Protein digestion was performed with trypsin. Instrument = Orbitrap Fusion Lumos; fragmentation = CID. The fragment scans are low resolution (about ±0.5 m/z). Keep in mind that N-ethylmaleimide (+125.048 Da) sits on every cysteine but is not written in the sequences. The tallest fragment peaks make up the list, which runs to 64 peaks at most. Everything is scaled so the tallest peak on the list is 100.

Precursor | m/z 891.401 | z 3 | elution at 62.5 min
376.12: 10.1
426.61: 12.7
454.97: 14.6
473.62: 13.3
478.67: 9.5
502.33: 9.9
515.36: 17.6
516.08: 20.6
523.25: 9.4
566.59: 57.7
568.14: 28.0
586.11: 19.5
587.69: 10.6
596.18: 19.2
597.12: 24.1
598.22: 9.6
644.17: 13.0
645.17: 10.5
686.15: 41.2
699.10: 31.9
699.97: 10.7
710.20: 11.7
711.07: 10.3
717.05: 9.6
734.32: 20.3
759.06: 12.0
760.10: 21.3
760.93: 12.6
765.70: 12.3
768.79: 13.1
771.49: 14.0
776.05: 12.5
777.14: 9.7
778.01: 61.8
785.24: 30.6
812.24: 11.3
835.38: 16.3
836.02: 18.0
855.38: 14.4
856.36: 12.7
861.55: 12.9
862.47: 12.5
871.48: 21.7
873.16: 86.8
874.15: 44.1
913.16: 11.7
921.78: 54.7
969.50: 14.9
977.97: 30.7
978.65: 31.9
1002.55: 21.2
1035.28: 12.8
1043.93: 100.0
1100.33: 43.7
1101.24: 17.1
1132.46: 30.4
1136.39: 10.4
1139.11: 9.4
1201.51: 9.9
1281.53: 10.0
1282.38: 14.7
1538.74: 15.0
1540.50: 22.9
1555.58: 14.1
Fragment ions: 686.15 y6; 785.24 y7; 1035.28 y9; 1132.46 y10; 566.59 y10^2; 710.20 y13^2; 473.62 y13^3; 1555.58 y14; 778.01 y14^2; 836.02 y15^2; 871.48 y16^2; 921.78 y17^2; 978.65 y18^2; 1043.93 y19^2; 1100.33 y20^2; 586.11 b5; 717.05 b6; 1540.50 b14; 969.50 y18-H2O^2; 568.14 b5-H2O; 699.10 b6-H2O; 812.24 b7-H2O; 699.97 b6-H2O iso1
Leading candidate: EDDLLMITADHGNDPSYVGTDHTR
Confidence in the match: 0.99
Monoisotopic mass: 2671.1820 Da
Intensity explained: 50%
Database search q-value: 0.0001
Order not fixed by the main ion series: E1-L4, G12-D14, S16-Y17, G19-R24